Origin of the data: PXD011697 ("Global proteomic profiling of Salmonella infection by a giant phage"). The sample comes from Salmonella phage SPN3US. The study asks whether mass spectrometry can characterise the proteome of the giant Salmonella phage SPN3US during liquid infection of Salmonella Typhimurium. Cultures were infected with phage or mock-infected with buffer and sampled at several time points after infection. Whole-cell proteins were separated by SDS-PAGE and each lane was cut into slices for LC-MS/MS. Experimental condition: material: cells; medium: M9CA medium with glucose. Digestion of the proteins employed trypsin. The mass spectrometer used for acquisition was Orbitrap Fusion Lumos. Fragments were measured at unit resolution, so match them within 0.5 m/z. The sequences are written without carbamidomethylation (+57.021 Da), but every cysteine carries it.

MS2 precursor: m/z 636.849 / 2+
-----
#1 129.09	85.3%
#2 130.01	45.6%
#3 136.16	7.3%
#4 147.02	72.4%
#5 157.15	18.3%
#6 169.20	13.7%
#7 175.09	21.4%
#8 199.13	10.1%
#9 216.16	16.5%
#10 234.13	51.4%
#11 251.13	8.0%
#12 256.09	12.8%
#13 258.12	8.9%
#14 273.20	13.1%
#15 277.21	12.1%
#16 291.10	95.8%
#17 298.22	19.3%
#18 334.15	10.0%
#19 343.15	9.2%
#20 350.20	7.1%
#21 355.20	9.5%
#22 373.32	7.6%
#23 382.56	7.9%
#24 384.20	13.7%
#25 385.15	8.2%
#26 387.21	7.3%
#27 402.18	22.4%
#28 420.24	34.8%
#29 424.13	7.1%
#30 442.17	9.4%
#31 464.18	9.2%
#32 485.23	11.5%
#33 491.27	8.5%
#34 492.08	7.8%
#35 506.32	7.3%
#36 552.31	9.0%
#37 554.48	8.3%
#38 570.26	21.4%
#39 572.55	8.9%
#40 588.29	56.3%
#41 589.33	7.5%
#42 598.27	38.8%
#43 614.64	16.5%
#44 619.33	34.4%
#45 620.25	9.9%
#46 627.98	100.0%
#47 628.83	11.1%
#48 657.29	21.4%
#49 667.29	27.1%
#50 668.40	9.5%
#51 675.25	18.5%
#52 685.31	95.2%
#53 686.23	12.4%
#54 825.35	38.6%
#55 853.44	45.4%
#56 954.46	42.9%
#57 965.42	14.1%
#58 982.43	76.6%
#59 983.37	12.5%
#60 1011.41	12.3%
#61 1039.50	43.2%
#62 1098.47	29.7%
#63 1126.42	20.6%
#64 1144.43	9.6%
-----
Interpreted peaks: 627.98 = parent-H2O^2 | 291.10 = y3 | 685.31 = b6 | 129.09 = a1 | 982.43 = b9 | 147.02 = y1 | 588.29 = y6 | 234.13 = y2 | 853.44 = b8 | 1039.50 = b10 | 598.27 = b5 | 420.24 = y4 | 1098.47 = y11-H2O or a11 | 667.29 = b6-H2O | 402.18 = y4-H2O | 570.26 = a5 or y6-H2O | 657.29 = y7-H2O or a6 | 1126.42 = b11 | 675.25 = y7 | 216.16 = y2-H2O | 965.42 = b9-NH3 | 384.20 = b3 | 983.37 = b9+i | 686.23 = b6+i | 485.23 = b4 | 668.40 = b6-H2O+i | 343.15 = b6^2 | 491.27 = y5 | 589.33 = y6+i
Best match: RLNTLSPAEGSK [99%]
Molecular formula: C53H93N17O19 | Theoretical neutral mass: 1271.6834 Da | Share of listed intensity explained: 69% | Backbone bonds with an ion: 9 of 11 | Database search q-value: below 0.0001 | Stretches of unproven order: R1-N3